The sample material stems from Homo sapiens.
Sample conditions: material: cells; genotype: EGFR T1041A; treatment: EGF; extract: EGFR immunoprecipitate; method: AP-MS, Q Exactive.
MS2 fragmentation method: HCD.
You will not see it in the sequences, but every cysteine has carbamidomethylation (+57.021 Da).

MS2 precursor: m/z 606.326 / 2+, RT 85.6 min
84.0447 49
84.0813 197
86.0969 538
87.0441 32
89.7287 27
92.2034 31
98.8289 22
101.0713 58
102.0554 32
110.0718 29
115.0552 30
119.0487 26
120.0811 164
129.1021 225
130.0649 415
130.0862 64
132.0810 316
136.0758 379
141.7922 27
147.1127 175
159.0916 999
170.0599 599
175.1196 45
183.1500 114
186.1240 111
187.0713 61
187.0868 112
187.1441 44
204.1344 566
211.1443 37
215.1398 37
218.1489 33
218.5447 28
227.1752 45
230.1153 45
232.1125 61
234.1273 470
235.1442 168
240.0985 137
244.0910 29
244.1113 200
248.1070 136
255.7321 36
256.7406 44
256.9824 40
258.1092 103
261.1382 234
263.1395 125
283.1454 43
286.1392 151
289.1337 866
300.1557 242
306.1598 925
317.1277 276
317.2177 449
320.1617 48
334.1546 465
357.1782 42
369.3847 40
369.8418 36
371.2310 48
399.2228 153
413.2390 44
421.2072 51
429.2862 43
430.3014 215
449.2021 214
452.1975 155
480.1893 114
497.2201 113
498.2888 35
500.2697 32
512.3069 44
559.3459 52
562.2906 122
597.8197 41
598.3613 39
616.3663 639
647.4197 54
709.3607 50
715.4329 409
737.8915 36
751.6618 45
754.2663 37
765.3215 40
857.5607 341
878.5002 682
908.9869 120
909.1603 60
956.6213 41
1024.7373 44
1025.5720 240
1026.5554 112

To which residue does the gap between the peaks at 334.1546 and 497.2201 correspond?
gap=163.0655; residue=tyrosine (Y); residue mass=163.0633

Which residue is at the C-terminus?
Lysine, written K.

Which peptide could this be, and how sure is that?
WFYVGEIIGK
P(correct): 99%
Runners-up: none in contention

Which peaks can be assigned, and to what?
84.0447 immonium E-H2O | 84.0813 immonium K-NH3 | 86.0969 immonium L/I | 102.0554 immonium E | 120.0811 immonium F | 129.1021 y1-H2O | 130.0862 y1-NH3 | 136.0758 immonium Y | 147.1127 y1 | 159.0916 immonium W | 186.1240 y2-H2O | 187.0713 internal GE | 204.1344 y2 | 227.1752 internal II | 235.1442 internal YV-CO | 263.1395 internal YV | 286.1392 internal VGE | 300.1557 internal GEI | 306.1598 a2 | 317.2177 y3 | 320.1617 internal YVG | 334.1546 b2 | 399.2228 internal VGEI | 413.2390 internal GEII | 430.3014 y4 | 449.2021 internal YVGE | 497.2201 b3 | 559.3459 y5 | 597.8197 prec-NH3 2+ | 598.3613 y6-H2O | 616.3663 y6 | 715.4329 y7 | 878.5002 y8 | 1025.5720 y9

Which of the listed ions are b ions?
b2 and b3.

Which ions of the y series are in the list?
y1, y2, y3, y4, y5, y6, y7, y8 and y9.

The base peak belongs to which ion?
What appears at m/z 159.0916 is immonium W, namely the immonium ion of tryptophan.

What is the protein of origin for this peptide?
ATP synthase F(0) complex subunit g, mitochondrial (ATP5MG, O75964), residues 86 to 95.